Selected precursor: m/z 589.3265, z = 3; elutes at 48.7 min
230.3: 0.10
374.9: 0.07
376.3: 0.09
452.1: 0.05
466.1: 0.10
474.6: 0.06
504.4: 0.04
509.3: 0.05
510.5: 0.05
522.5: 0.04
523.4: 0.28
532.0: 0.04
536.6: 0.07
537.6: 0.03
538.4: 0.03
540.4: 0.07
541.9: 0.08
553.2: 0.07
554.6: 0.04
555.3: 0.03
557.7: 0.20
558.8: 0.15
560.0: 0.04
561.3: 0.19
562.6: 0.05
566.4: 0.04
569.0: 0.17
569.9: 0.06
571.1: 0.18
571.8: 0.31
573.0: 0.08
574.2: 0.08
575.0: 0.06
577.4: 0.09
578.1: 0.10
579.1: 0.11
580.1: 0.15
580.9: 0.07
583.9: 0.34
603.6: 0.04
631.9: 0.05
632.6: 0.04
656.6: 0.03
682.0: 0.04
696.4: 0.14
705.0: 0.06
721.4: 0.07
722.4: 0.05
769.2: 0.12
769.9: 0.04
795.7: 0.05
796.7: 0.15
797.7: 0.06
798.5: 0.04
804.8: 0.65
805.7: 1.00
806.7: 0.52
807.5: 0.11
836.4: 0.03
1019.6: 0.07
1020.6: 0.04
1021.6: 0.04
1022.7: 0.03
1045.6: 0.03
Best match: [+229.1629]-K[+229.1629]C[+57.0215]PSNC[+57.0215]GQK[+229.1629]
Confidence in the match: 0.90
Precursor error: -0.4 ppm
Bond coverage: 6 of 8
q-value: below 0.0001
Protein match: Ubiquitin carboxyl-terminal hydrolase 53 (USP53, Q70EK8)
Location: 223-231
Taxon: Homo sapiens
Neutral mass: 1764.958 Da
Order taken from the database: K1-C2, P3-S4
Assignments: {"y1": 376.3, "y2": 504.4, "y3": 561.3, "y4": 721.4, "y7": 1019.6, "y7^2+": 510.5, "b4^2+": 466.1, "b5": 1045.6, "b5^2+": 523.4, "b7^2+": 631.9, "y7 isotope": 1020.6}

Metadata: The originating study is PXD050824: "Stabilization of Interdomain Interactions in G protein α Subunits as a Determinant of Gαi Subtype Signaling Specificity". Organism(s): Homo sapiens. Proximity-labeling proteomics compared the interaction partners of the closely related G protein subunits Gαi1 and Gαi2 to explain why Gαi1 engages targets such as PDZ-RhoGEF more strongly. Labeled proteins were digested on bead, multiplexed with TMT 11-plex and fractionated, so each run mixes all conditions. The proteins had been digested by trypsin. Spectra from Orbitrap Fusion, fragmentation method CID. Fragment m/z values are accurate only to about 0.5.